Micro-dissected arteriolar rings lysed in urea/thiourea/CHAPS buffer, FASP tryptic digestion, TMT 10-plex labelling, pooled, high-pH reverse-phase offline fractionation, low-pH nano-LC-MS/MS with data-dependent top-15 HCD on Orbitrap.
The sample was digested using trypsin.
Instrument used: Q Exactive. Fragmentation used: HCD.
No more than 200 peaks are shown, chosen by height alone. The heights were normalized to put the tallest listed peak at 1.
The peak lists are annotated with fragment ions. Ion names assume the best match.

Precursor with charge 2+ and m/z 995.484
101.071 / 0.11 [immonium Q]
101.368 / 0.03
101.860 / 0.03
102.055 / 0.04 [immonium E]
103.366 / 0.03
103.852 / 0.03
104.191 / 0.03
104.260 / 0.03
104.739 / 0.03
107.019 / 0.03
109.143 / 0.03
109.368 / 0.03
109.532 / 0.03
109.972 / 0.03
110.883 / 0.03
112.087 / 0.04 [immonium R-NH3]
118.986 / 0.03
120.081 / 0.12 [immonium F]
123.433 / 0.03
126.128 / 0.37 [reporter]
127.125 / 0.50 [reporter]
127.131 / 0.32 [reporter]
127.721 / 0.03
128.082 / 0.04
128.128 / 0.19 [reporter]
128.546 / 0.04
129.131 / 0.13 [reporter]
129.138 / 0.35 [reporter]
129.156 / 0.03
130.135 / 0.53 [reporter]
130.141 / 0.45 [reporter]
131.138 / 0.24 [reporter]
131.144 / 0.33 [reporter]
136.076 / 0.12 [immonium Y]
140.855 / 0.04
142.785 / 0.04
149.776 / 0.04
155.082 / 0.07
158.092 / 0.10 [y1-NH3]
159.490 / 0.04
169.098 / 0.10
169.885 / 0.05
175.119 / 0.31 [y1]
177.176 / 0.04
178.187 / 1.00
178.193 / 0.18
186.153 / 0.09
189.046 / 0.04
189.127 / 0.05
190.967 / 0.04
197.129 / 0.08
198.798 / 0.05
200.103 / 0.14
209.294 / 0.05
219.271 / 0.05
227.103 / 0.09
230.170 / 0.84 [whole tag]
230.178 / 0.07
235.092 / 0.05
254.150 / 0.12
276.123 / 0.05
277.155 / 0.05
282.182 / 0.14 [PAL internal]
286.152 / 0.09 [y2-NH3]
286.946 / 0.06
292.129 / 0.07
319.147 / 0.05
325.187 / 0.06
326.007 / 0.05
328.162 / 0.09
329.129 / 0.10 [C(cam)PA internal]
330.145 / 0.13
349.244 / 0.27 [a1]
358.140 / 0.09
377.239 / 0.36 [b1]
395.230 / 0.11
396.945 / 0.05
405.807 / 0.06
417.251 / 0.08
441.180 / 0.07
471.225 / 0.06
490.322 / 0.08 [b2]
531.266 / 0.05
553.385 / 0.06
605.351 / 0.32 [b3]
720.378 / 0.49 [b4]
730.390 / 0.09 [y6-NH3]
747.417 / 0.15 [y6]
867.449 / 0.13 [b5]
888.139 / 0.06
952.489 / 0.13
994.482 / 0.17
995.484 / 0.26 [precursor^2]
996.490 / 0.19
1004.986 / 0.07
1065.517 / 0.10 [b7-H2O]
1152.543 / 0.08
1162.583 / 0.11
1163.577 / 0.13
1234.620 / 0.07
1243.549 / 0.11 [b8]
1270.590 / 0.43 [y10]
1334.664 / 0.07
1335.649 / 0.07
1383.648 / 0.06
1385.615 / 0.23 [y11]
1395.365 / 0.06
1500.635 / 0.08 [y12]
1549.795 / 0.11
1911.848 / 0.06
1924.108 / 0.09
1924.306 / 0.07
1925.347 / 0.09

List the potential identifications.
(tmt)-FLDDFESC(cam)PALYQR
ID confidence: confident, 99%

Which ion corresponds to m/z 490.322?
The signal at m/z 490.322 corresponds to b2, namely the first 2 residues (FL), charge 1+.

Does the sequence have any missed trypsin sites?
None.

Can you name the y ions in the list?
y1, y6, y10, y11 and y12.

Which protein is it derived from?
Gamma-glutamylaminecyclotransferase (GGACT, Q9BVM4), residues 77 to 90.